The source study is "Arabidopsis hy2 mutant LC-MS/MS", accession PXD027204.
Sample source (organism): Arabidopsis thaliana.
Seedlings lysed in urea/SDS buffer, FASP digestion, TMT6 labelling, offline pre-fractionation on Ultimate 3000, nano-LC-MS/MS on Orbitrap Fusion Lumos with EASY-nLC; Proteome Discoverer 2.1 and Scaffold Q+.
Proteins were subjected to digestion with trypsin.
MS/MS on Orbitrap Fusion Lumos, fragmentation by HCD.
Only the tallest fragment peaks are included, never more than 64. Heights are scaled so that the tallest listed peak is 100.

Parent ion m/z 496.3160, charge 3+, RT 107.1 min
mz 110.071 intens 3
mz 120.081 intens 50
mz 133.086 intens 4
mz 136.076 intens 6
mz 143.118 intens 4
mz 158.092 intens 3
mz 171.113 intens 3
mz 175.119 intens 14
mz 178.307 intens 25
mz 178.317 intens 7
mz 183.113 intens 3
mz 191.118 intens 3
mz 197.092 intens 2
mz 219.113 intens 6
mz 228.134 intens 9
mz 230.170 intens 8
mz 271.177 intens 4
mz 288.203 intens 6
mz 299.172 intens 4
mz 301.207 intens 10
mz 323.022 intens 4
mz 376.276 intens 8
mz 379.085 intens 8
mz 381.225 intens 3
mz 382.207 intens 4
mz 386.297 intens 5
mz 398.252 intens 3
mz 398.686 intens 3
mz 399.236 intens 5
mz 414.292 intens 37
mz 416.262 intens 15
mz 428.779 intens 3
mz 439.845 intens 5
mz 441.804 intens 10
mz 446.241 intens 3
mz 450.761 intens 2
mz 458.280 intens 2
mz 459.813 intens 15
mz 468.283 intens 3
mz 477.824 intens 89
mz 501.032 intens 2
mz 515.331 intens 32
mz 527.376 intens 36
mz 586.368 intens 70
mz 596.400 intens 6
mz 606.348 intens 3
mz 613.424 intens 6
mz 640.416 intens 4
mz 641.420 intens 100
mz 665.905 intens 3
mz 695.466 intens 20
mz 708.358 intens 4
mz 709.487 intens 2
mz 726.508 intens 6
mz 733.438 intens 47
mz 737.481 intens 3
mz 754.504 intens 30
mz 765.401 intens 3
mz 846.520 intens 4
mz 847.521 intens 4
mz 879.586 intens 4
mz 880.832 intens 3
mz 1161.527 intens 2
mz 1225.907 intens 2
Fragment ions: y1 +R 175.12, y2 +L 288.20, y3 +Q 416.26, y4 +V 515.33, y5 +A 586.37, y6 +F 733.44, y7 +L 846.52, b1 +[TMT6plex]-A 301.21, b2 +L 414.29, b3 +L 527.38, b4 +N 641.42, b5 +L 754.50, y1-NH3 158.09, y2-NH3 271.18, y3-H2O 398.25, y3-NH3 399.24, b5-NH3 737.48, a2 386.30, a4 613.42, a5 726.51, int(AV-CO) 143.12, int(AV) 171.11, int(FA-CO) 191.12, int(FA) 219.11, int(LN) 228.13, int(AVQ) 299.17, int(NLFA) 446.24, Imm-F 120.08, whole tag 230.17
Peptide call: [TMT6plex]-ALLNLFAVQLR
Certainty: 99%
Calculated monoisotopic mass: 1485.9234 Da
Precursor error: +1.8 ppm
Backbone bonds with an ion: 10 of 10
Observed mass: 1485.926 Da
Order not fixed by the main ion series: none